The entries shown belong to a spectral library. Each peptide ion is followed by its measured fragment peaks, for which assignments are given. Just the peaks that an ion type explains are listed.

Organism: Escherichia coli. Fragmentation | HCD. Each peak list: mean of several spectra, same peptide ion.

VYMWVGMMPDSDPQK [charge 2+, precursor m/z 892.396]
(101.071 132) Q immonium
(104.053 165) M immonium
(129.102 302) y1-H2O
(130.086 153) y1-NH3
(136.076 531) Y immonium
(147.113 332) y1
(159.091 350) W immonium
(226.118 249) internal PQ
(235.144 460) a2
(263.139 1000) b2
(290.130 239) internal MW-CO
(318.125 250) internal MW
(372.224 955) y3
(394.179 366) b3
(417.196 129) internal MWV
(481.190 124) internal YMW
(552.265 134) a4
(574.282 268) y5
(580.262 211) b4
(786.362 768) y7
(883.888 143) parent-NH3^2
(917.403 284) y8
(1048.436 158) y9
(1105.464 900) y10
(1204.534 417) y11
(1390.620 134) y12
Certainty: very high

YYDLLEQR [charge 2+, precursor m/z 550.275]
(136.074 973) Y immonium
(175.117 106) y1
(201.121 34) internal DL-CO
(229.118 28) internal DL
(279.095 33) internal YD
(286.148 35) y2-NH3
(299.136 661) a2
(303.174 183) y2
(327.131 80) b2
(392.178 33) internal YDL
(432.216 156) y3
(442.156 196) b3
(545.298 280) y4
(658.381 314) y5
(755.394 33) y6-H2O
(756.386 36) y6-NH3
(773.407 1000) y6
(918.459 179) y7-H2O
(936.468 251) y7
Certainty: very high

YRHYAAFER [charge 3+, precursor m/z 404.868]
(102.055 39) E immonium
(110.072 237) H immonium
(112.087 46) R-NH3 immonium
(115.087 35) internal AA-CO
(120.081 131) F immonium
(136.076 1000) Y immonium
(143.082 78) internal AA
(158.092 52) y1-NH3
(175.119 321) y1
(229.119 86) b3^2
(287.136 32) y2-NH3
(303.145 50) b2-NH3
(304.162 86) y2
(310.651 108) b4^2
(320.172 113) b2
(346.169 76) b5^2
(381.689 31) b6^2
(429.236 39) a3
(451.230 250) y3
(457.230 391) b3
(522.267 377) y4
(593.305 264) y5
(620.292 52) b4
(756.365 45) y6
Certainty: very high